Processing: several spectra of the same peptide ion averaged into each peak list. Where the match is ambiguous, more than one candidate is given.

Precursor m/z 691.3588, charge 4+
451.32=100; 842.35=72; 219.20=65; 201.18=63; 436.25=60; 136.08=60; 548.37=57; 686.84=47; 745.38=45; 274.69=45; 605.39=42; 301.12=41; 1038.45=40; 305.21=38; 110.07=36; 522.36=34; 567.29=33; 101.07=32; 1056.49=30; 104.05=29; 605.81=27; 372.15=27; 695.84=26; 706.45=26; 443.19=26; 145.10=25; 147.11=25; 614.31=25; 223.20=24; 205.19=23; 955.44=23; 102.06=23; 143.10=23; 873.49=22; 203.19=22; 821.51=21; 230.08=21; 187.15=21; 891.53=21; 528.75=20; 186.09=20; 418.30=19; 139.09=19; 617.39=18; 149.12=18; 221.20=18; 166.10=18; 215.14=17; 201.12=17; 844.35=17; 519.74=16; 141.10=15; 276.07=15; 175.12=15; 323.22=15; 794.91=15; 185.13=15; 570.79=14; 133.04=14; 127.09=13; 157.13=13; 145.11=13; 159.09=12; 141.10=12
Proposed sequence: (itraq8)-MMC(cam)DLTIAADNAIFGQTGPK(itraq8)
Conf.: firm, 99%
Matched intensity: 38% | Bond coverage: 10 of 19 | Residues the ladder does not order: C3-D4, I7-F14, G15-Q16
Fragment annotation: 101.07 is immonium Q, 104.05 is immonium M, 133.04 is immonium C(cam), 274.69 is y2^2, 301.12 is int ADN, 305.21 is cleaved tag, 372.15 is int AADN, 436.25 is b1, 451.32 is y1, 548.37 is y2, 567.29 is b2, 605.39 is y3, 706.45 is y4, 842.35 is b4, 891.53 is y6, 955.44 is b5, 1056.49 is b6

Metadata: Taxonomy: Escherichia coli. Fragmented using HCD.